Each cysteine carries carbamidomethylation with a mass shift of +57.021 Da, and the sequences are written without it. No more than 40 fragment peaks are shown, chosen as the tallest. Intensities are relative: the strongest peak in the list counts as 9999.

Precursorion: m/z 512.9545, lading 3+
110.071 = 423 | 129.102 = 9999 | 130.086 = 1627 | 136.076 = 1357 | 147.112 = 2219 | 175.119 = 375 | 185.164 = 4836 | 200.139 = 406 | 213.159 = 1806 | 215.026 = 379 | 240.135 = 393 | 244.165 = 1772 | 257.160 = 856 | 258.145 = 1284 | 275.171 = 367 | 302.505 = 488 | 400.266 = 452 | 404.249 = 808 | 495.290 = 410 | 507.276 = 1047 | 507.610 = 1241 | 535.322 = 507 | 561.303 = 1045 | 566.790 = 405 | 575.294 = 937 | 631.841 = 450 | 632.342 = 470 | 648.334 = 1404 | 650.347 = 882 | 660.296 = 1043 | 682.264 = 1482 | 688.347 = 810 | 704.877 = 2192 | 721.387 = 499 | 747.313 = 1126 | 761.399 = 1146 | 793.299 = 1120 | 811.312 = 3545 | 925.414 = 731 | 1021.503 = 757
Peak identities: y(1) = 147.11 | y(2) = 275.17 | y(10)^2 = 648.33 | y(11)^2 = 704.88 | b(9)^2 = 575.29 | b(10)^2 = 631.84 | y(1)-18 = 129.10 | y(1)-17 = 130.09 | y(2)-18 = 257.16 | y(2)-17 = 258.15 | b(9)-17^2 = 566.79 | precursor-17^3 = 507.28 | Imm-H = 110.07 | precursor-17^3 isotope = 507.61 | b(10)^2 isotope = 632.34
Plausible peptides:
#1 KLEEERHNLIQK	0.90
Mods: none
Molecular formula: C66H113N21O21
Theoretical neutral mass: 1535.8420 Da
Matched intensity: 47%
Cleavages seen: 5 of 11
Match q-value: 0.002
From protein: Branchpoint-bridging protein (A0A7M7QAY1)
Location: 161-172
Precursor neutral mass: 1535.842 Da
Residues whose order the peaks leave open: E3-L9

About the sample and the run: The sample was sourced from Nasonia vitripennis. Digested with trypsin. The instrument used was Q Exactive HF.